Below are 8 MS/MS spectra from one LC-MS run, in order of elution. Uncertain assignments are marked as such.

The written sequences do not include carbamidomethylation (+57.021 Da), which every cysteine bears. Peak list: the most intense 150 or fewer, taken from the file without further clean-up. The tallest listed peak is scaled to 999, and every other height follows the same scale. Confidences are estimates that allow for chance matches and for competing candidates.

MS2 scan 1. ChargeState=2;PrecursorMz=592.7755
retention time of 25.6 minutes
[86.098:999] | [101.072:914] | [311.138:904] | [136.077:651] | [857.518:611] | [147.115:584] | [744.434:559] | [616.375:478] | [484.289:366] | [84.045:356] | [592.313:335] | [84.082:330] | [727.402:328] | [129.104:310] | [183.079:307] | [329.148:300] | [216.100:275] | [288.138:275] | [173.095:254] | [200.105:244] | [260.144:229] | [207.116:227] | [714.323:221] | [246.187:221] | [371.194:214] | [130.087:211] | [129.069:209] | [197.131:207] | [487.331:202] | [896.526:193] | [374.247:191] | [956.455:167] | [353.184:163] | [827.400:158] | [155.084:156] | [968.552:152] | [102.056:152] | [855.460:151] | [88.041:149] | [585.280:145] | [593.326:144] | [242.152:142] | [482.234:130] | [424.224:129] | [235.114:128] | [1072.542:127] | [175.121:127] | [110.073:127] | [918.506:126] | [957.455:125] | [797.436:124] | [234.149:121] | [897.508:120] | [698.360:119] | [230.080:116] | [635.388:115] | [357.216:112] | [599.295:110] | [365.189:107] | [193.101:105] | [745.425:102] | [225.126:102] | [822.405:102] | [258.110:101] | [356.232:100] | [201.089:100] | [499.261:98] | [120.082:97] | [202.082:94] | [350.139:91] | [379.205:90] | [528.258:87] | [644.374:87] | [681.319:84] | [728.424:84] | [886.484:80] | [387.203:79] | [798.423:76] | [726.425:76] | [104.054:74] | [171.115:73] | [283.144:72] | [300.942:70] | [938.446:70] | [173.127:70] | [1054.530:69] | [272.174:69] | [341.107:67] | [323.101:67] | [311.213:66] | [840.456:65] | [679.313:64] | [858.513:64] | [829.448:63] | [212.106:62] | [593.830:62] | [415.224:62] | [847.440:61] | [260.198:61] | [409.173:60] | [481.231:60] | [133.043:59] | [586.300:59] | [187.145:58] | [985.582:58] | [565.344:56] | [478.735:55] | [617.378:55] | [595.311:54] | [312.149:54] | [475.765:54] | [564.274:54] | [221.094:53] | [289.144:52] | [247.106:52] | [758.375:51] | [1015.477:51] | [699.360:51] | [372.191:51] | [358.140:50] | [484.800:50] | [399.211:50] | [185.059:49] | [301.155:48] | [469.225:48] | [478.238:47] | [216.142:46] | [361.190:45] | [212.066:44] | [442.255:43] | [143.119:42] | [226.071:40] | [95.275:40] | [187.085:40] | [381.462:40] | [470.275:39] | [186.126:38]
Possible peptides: {"DNQLDAYMSK": "high, 98%"}
Calculated mass: 1183.5179 Da
Species: Homo sapiens
Measured neutral mass: 1183.536 Da
Fragment ions: imm(Q-NH3) = 84.045; imm(K-NH3) = 84.082; imm(L/I) = 86.098; a1 = 88.041; imm(Q) = 101.072; imm(M) = 104.054; y1-H2O = 129.104; y1-NH3 = 130.087; imm(Y) = 136.077; y1 = 147.115; a2 = 202.082; b2-H2O = 212.066; b2 = 230.080; y2 = 234.149; internal-DAY = 350.139; b3 = 358.140; y3 = 365.189; y8++ = 478.238; y8++ M+1 = 478.735; y4 = 528.258; y5 = 599.295; y6 = 714.323; y7 = 827.400; y8-NH3 = 938.446

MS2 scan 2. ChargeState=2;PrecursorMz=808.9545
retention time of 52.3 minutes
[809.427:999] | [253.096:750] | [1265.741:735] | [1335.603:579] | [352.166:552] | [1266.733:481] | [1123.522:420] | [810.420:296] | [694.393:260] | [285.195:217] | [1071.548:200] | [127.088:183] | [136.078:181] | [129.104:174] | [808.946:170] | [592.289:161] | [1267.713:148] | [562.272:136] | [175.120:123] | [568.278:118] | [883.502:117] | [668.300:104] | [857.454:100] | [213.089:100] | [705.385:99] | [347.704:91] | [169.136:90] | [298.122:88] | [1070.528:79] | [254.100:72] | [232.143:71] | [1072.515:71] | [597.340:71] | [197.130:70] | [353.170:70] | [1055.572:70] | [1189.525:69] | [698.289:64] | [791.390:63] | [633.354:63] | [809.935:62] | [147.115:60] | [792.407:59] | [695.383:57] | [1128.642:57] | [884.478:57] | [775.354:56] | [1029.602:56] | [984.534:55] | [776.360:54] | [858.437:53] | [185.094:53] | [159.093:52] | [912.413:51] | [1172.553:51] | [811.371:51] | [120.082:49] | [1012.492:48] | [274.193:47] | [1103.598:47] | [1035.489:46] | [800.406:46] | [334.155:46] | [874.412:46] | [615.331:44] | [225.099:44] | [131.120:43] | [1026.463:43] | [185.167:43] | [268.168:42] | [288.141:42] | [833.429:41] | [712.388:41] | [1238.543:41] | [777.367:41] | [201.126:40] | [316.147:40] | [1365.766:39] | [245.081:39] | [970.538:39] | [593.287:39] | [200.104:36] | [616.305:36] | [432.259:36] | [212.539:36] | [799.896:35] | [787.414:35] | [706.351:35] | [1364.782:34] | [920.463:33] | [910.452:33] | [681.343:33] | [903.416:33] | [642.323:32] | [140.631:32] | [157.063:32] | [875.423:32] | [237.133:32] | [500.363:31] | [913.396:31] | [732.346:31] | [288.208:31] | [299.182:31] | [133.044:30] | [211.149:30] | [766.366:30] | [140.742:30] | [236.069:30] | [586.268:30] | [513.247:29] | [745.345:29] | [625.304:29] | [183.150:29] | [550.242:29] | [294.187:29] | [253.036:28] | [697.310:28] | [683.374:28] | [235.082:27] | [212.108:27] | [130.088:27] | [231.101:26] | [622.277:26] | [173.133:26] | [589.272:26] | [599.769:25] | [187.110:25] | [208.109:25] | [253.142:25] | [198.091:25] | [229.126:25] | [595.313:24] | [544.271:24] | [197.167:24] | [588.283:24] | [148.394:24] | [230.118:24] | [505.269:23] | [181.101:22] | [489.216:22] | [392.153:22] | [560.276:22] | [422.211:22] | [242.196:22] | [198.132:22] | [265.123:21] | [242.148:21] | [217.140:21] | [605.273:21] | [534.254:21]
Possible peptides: {"DHVPLATPNGDVLIR": "high, 99%"}
Calculated mass: 1615.8682 Da
Species: Homo sapiens
Measured neutral mass: 1615.894 Da
Fragment ions: y1 = 175.120; a2 = 225.099; b2-H2O = 235.082; b2 = 253.096; b2 M+1 = 254.100; y2 = 288.208; b3-H2O = 334.155; b3 = 352.166; b3 M+1 = 353.170; y4 = 500.363; b6-H2O = 615.331; y12++ = 633.354; p++ = 808.946; y8 = 883.502; y9 = 984.534; y10 = 1055.572; y12 = 1265.741; y13 = 1364.782

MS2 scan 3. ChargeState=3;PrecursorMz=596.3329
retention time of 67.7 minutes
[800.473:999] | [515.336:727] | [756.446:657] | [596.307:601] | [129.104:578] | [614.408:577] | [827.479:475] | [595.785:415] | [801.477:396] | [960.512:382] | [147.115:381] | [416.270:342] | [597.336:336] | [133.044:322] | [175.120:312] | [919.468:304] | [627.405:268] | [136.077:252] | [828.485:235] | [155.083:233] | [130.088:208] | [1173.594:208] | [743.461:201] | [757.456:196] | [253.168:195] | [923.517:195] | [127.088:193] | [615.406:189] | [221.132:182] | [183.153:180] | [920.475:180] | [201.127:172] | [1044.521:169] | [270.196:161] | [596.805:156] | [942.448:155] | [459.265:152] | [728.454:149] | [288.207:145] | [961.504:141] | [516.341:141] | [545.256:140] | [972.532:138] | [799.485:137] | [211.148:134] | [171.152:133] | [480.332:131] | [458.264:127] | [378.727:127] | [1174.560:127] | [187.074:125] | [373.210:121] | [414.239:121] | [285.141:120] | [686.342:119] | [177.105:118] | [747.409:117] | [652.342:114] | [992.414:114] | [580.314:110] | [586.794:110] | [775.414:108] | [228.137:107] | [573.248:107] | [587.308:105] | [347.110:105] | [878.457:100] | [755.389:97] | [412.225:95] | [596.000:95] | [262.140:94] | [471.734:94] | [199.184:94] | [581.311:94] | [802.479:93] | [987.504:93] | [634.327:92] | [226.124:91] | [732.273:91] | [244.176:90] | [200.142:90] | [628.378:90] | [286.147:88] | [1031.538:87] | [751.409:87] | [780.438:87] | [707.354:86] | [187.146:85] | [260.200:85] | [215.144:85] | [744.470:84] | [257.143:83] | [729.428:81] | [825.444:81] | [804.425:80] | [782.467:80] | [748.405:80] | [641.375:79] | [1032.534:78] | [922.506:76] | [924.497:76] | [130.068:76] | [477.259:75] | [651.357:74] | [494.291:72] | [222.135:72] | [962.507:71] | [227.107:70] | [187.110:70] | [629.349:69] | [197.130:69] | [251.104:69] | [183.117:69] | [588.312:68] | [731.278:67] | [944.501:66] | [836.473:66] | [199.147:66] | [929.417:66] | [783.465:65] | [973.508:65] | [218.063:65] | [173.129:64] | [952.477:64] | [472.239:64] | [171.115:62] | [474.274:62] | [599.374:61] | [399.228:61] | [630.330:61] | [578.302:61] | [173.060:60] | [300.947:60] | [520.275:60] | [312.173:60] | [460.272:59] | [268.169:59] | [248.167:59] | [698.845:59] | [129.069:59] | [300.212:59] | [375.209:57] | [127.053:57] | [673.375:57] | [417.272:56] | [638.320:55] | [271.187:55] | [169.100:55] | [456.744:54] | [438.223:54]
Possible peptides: {"LRPLFEACGEVVQIR": "high, 99%"}
Calculated mass: 1785.9560 Da
Species: Homo sapiens
Measured neutral mass: 1785.977 Da
Fragment ions: b2-NH3++ = 127.088; imm(C(cam)) = 133.044; internal-VV-CO = 171.152; y1 = 175.120; internal-PL-CO = 183.153; internal-GE = 187.074; internal-VV = 199.147; internal-VQ-CO = 200.142; internal-PL = 211.148; internal-CG = 218.063; internal-VQ = 228.137; b2-NH3 = 253.168; b2 = 270.196; y2 = 288.207; b6++ = 378.727; b7++ = 414.239; y3 = 416.270; y3 M+1 = 417.272; b4 = 480.332; y4 = 515.336; y4 M+1 = 516.341; b10-H2O++ = 578.302; y5 = 614.408; y5 M+1 = 615.406; b5 = 627.405; a6 = 728.454; y6 = 743.461; y6 M+1 = 744.470; b6 = 756.446; b6 M+1 = 757.456; y7-H2O = 782.467; y7-H2O M+1 = 783.465; a7 = 799.485; y7 = 800.473; y7 M+1 = 801.477; y7 M+2 = 802.479; b7 = 827.479; b7 M+1 = 828.485; y8 = 960.512; b8 = 987.504; y9 = 1031.538; y9 M+1 = 1032.534; b9 = 1044.521; b10 = 1173.594

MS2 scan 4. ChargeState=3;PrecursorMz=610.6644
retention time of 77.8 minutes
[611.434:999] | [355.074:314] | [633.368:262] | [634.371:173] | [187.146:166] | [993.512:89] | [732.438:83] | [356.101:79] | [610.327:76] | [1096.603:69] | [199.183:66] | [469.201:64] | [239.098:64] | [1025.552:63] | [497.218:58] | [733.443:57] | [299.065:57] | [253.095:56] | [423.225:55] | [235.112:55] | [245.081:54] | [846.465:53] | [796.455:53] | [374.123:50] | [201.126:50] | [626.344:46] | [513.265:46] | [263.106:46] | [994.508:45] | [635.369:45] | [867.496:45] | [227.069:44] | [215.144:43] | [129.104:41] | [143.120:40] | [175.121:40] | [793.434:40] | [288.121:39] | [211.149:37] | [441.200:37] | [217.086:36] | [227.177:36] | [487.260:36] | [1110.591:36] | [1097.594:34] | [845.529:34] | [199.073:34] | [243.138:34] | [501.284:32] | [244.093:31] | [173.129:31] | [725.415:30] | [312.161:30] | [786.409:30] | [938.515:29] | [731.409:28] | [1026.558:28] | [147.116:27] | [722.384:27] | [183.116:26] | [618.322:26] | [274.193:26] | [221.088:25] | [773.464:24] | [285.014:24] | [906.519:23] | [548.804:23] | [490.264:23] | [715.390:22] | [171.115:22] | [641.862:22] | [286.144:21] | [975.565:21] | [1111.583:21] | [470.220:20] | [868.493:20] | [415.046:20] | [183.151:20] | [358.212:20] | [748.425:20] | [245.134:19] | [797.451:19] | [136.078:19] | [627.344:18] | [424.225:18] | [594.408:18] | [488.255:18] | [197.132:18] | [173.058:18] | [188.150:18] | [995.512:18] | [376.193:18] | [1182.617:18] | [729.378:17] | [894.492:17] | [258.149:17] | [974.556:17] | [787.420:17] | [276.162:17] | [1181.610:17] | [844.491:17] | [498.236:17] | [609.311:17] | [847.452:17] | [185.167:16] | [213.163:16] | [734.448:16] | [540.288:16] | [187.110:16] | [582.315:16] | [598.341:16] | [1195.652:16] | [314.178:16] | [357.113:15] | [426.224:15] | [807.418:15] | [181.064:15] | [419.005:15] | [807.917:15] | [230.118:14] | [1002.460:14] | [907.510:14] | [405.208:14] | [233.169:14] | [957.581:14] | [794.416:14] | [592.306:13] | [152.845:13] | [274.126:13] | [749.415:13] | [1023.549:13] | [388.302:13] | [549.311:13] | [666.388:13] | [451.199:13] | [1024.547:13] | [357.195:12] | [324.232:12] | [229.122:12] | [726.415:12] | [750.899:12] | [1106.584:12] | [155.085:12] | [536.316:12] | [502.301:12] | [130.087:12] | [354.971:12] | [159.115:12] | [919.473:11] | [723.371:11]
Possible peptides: {"LSEAFSVASAAAVLSHNR": "high, 99%"}
Calculated mass: 1828.9432 Da
Species: Homo sapiens
Measured neutral mass: 1828.971 Da
Fragment ions: a2 = 173.129; y1 = 175.121; b2-H2O = 183.116; b2 = 201.126; b3-H2O = 312.161; y3 = 426.224; y4 = 513.265; y11-NH3++ = 540.288; y11++ = 548.804; y11++ M+1 = 549.311; y12++ = 598.341; y5 = 626.344; y5 M+1 = 627.344; y13++ = 641.862; y14++ = 715.390; y6 = 725.415; y6 M+1 = 726.415; y15++ = 750.899; y7 = 796.455; y7 M+1 = 797.451; y8 = 867.496; y8 M+1 = 868.493; y9 = 938.515; y10 = 1025.552; y10 M+1 = 1026.558; y11 = 1096.603; y12 = 1195.652

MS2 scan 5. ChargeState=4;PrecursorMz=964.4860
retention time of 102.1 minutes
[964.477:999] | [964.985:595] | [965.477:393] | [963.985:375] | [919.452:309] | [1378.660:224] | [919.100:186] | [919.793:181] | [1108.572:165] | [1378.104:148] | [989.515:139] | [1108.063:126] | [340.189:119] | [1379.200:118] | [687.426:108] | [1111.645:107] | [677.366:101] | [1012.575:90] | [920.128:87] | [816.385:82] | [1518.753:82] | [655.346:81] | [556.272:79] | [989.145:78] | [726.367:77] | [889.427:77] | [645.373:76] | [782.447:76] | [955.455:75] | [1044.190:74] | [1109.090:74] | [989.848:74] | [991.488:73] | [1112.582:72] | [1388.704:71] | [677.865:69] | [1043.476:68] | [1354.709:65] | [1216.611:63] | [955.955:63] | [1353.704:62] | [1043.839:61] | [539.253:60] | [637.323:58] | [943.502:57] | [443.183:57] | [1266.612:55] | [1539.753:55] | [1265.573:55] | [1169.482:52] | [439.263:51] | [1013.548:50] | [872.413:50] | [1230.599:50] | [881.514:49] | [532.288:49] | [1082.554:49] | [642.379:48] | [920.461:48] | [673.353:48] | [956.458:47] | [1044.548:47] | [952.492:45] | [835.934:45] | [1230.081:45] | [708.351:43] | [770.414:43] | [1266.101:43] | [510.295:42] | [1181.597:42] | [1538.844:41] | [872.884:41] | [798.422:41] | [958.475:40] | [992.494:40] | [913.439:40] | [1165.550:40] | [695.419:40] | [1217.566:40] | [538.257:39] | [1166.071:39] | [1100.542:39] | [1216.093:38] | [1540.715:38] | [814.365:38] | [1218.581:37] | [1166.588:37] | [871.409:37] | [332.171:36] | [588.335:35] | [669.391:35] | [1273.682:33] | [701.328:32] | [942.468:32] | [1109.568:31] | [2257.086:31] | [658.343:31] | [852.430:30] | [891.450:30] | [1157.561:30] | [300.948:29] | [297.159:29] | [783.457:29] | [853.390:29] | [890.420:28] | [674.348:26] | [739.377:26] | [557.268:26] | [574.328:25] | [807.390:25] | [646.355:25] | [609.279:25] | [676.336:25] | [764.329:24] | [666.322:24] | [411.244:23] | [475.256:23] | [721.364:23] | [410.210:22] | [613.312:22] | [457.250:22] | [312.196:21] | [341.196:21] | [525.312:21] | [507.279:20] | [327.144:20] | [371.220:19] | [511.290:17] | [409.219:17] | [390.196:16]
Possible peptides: {"DTPELVAYPLPQASSSYMHGGN[+0.9840]PSGSVVMVSGLHQLK": "very low, 30%", "DTPELVAYPLPQ[+0.9840]ASSSYMHGGNPSGSVVMVSGLHQLK": "very low, 10%"}
Measured neutral mass: 3853.915 Da
Fragment ions for the leading candidate: internal-PEL = 340.189; internal-PEL M+1 = 341.196; y10+++ = 371.220; b4 = 443.183; internal-PELVA = 510.295; y4 = 525.312; b5-H2O = 538.257; b5 = 556.272; b6-H2O = 637.323; internal-PELVAY = 673.353; y6 = 695.419; b7-H2O = 708.351; b7 = 726.367; y7 = 782.447; y7 M+1 = 783.457; b8-H2O = 871.409; y8 = 881.514; b8 = 889.427; y27+++ = 919.452; y27+++ M+1 = 919.793; y27+++ M+2 = 920.128; y27+++ M+3 = 920.461; p++++ = 964.477; y9 = 1012.575; y30+++ = 1043.839; y32+++ = 1100.542; y10 = 1111.645; y24++ = 1230.599; y25++ = 1266.101; y25++ M+1 = 1266.612; y27++ = 1378.660; y15 = 1538.844

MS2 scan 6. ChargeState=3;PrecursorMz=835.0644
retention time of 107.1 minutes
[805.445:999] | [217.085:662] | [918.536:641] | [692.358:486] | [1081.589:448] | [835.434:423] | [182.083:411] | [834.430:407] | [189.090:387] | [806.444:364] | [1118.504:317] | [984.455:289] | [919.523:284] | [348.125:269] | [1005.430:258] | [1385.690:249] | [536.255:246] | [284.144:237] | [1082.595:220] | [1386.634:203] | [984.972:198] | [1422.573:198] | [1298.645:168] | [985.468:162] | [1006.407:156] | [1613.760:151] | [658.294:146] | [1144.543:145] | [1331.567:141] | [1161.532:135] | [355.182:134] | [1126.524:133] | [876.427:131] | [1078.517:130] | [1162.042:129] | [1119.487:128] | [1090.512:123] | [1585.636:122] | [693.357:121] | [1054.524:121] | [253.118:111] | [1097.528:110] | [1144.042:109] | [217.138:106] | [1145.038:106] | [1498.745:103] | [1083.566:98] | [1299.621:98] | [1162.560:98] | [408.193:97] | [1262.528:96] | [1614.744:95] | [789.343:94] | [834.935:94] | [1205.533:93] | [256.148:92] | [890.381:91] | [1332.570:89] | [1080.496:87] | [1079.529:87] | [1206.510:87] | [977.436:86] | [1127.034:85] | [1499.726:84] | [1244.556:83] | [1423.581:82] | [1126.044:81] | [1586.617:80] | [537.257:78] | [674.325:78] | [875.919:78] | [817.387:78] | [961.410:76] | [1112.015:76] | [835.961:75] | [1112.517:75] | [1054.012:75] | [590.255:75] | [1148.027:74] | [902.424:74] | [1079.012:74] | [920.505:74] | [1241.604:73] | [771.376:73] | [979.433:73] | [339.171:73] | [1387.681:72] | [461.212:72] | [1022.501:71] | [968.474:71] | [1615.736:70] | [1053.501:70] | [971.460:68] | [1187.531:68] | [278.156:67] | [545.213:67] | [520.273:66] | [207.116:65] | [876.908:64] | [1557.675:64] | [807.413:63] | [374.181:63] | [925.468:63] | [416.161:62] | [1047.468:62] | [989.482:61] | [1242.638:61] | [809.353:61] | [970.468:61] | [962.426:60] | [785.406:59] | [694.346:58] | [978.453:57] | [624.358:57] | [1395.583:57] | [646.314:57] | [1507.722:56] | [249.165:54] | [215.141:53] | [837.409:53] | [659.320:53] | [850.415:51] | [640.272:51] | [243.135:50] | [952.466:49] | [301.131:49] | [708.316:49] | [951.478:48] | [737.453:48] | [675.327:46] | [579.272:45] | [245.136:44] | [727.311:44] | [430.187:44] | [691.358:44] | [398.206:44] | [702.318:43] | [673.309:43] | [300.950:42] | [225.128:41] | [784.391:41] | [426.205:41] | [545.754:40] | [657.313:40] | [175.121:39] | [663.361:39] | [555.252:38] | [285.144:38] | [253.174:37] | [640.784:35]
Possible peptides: {"SEMIEYHDISGCYILRPWAY": "high, 99%"}
Calculated mass: 2502.1348 Da
Species: Homo sapiens
Measured neutral mass: 2502.171 Da
Fragment ions: y1 = 182.083; a2 = 189.090; internal-IE-CO = 215.141; b2 = 217.085; internal-IE = 243.135; y2 = 253.118; internal-PW-CO = 256.148; internal-PW = 284.144; internal-YH = 301.131; b3 = 348.125; internal-YHD = 416.161; b4 = 461.212; y4 = 536.255; y4 M+1 = 537.257; b5 = 590.255; y5 = 692.358; y5 M+1 = 693.357; y6 = 805.445; y6 M+1 = 806.444; y13++ = 807.413; y14++ = 875.919; y14++ M+1 = 876.427; b7 = 890.381; y7 = 918.536; b16++ = 984.455; y17++ = 1078.517; y17++ M+1 = 1079.012; y8 = 1081.589; y8 M+1 = 1082.595; b9 = 1118.504; b18++ = 1126.044; y18++ = 1144.042; y18++ M+1 = 1144.543; y18++ M+2 = 1145.038; b19++ = 1161.532; b19++ M+1 = 1162.042; b10-H2O = 1187.531; b10 = 1205.533; y9 = 1241.604; b11-H2O = 1244.556; b11 = 1262.528; y10 = 1298.645; y11 = 1385.690; b12 = 1422.573; b12 M+1 = 1423.581; y12 = 1498.745; b13 = 1585.636; y13 = 1613.760

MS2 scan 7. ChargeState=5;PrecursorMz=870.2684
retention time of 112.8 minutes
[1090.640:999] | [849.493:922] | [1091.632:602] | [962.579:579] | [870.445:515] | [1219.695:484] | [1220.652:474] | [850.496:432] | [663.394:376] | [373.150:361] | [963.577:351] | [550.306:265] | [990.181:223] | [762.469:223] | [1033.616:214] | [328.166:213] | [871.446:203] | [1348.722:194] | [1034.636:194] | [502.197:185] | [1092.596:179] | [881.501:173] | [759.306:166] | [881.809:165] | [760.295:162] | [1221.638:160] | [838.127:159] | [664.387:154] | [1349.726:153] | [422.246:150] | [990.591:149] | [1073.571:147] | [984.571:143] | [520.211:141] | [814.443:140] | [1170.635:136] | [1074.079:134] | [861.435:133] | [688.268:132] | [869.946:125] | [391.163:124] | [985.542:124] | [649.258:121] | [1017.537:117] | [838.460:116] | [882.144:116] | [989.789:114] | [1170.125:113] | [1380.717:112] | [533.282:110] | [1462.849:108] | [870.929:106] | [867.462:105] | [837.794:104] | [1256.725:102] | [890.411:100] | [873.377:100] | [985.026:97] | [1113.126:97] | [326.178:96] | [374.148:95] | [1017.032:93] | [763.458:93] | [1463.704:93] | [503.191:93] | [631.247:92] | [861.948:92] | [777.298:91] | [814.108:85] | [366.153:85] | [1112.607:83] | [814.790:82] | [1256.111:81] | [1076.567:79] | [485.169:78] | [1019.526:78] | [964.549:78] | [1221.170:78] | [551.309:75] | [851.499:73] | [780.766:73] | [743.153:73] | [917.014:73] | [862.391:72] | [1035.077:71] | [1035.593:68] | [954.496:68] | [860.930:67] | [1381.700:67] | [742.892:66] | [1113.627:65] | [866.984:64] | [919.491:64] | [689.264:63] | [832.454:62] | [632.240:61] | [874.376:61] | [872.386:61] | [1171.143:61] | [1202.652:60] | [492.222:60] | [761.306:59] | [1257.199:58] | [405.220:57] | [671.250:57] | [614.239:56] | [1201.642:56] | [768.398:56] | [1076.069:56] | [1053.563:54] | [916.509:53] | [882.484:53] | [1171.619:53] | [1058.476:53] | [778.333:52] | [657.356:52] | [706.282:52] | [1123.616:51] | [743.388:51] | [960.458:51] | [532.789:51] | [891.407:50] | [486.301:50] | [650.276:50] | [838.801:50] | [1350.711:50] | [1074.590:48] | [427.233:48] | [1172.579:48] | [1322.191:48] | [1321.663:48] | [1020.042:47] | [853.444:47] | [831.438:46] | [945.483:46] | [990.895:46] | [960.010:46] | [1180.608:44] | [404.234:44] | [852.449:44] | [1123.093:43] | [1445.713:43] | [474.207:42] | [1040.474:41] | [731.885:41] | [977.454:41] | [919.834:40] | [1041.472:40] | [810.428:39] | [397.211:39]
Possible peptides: {"NNVVSVNKEPVAEPDIMATNGVVHVITN[+0.9840]VLQPPANRPQER": "very low, 35%", "NNVVSVNKEPVAEPDIMATNGVVHVITNVLQPPAN[+0.9840]RPQER": "very low, 25%", "NNVVSVNKEPVAEPDIMATNGVVHVITNVLQ[+0.9840]PPANRPQER": "very low, 10%"}
Measured neutral mass: 4346.306 Da
Fragment ions for the leading candidate: b3 = 328.166; b4 = 427.233; y9++ = 532.789; y17+++ = 657.356; y22+++ = 814.108; y22+++ M+1 = 814.443; y23+++ = 837.794; y23+++ M+1 = 838.127; y23+++ M+2 = 838.460; y23+++ M+3 = 838.801; y7-H2O = 852.449; b16++ = 853.444; y15++ = 867.462; y16++ = 917.014; b18-H2O++ = 945.483; b18++ = 954.496; y17++ = 985.542; y18++ = 1035.077; y19-NH3++ = 1076.069; y19-NH3++ M+1 = 1076.567; y20++ = 1113.126; y20++ M+1 = 1113.627; y21++ = 1170.125; y21++ M+1 = 1170.635; y21++ M+2 = 1171.143; b23-H2O++ = 1180.608; y22++ = 1220.652; b35+++ = 1221.638; b38+++ = 1348.722; b13 = 1380.717

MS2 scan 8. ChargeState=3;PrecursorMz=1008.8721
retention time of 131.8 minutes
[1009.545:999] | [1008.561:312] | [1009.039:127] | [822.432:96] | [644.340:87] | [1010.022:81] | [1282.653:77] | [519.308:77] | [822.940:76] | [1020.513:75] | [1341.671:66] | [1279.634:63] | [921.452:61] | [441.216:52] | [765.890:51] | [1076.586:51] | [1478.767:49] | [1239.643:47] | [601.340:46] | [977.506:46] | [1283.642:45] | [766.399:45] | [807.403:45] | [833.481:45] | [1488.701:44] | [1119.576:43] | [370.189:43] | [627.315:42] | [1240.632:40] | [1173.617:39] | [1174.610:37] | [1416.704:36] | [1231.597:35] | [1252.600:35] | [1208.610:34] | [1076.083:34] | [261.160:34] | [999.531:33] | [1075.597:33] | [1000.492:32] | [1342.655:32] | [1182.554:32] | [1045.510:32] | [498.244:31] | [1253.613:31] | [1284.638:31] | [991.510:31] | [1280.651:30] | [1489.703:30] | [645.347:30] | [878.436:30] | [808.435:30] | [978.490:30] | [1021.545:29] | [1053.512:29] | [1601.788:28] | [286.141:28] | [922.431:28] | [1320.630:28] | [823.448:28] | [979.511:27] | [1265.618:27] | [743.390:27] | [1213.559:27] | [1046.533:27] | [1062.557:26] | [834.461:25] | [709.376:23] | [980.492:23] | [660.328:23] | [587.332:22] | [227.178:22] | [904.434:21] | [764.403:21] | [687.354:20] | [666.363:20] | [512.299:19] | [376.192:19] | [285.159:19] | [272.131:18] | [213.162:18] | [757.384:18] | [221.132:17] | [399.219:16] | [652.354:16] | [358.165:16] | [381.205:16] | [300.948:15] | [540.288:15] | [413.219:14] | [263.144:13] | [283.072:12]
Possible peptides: {"LVEGILHAPDAGWGNLVYVVNYPK[+43.0058]DNK": "fairly high, 90%"}
Calculated mass: 3023.5505 Da
Species: Homo sapiens
Measured neutral mass: 3023.594 Da
Fragment ions: b2 = 213.162; y2 = 261.160; internal-VEG = 286.141; b4 = 399.219; b5 = 512.299; y5-NH3 = 627.315; y5 = 644.340; y5 M+1 = 645.347; b15-NH3++ = 757.384; b15++ = 765.890; b15++ M+1 = 766.399; y6 = 807.403; b16++ = 822.432; b16++ M+1 = 822.940; b16++ M+2 = 823.448; b8 = 833.481; y7-NH3 = 904.434; y7 = 921.452; y8 = 1020.513; y9 = 1119.576; b12 = 1173.617; b12 M+1 = 1174.610; b23++ = 1239.643; y10-NH3 = 1265.618; y10 = 1282.653; b13-H2O = 1341.671; b14 = 1416.704

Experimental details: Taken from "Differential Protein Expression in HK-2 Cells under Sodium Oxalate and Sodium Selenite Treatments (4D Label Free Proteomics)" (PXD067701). Taxon: Homo sapiens. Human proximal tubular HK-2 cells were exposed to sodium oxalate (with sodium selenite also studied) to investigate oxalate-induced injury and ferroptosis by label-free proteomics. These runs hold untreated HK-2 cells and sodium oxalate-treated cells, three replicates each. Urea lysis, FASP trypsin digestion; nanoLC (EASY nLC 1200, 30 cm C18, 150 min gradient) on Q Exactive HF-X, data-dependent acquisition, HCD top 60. Recorded for this sample: strain: HK-2; material: cells; treatment: sodium oxalate. Enzymatic digestion was performed using trypsin. Precursor fragmentation: HCD.